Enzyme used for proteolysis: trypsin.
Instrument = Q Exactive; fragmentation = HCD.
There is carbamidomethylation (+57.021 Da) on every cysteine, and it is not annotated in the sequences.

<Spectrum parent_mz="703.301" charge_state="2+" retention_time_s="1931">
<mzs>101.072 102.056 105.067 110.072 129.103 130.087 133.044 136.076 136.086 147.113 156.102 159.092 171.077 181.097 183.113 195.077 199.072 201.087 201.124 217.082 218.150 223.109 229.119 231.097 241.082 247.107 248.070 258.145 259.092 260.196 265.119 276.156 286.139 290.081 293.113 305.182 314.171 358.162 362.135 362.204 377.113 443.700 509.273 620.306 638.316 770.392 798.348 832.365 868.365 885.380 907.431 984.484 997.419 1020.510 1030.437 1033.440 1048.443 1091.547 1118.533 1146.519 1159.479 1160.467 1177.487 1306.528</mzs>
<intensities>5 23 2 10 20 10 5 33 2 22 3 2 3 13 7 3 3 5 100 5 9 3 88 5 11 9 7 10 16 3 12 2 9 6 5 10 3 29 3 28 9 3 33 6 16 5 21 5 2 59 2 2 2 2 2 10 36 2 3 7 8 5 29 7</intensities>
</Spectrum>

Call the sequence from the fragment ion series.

The precursor, m/z 703.301 with charge state 2+, has neutral mass 1404.587 Da.

y ions in order from the C-terminus, measured from water plus a proton (19.018):
y1 147.113: +128.095 = K
y2 218.150: +71.037 = A
y3 305.182: +87.032 = S
y4 362.204: +57.022 = G
y5 509.273: +147.069 = F
y6 638.316: +129.043 = E
y7 798.348: +160.032 = C(+57.02)
y8 885.380: +87.032 = S
y9 1048.443: +163.063 = Y
y10 1177.487: +129.044 = E
y11 1306.528: +129.041 = E
Step from the final y ion to the whole peptide (MH+): 99.07 = V

b series from the N-terminal end, starting value H+ (1.007):
b2 229.119: +228.112 = perhaps D + L/I, or E + V, or M + P (order unknown)
b3 358.162: +129.043 = E

The peptide comes out as VEEYSCEFGSAK, calculated mass 1404.587 Da.

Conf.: 99%
Peak labels:
102.056: Imm-E
129.103: y1-H2O
130.087: y1-NH3
133.044: Imm-C(cam)
136.076: Imm-Y
147.113: y1
201.124: a2
218.150: y2
229.119: b2
231.097: int EE-CO
241.082: int EE-H2O
248.070: int SC
259.092: int EE
265.119: int EY-CO
290.081: int CE
293.113: int EY
305.182: y3
358.162: b3
362.204: y4
377.113: int SCE
509.273: y5
620.306: y6-H2O
638.316: y6
798.348: y7
885.380: y8
1030.437: y9-H2O
1048.443: y9
1159.479: y10-H2O
1160.467: y10-NH3
1177.487: y10
1306.528: y11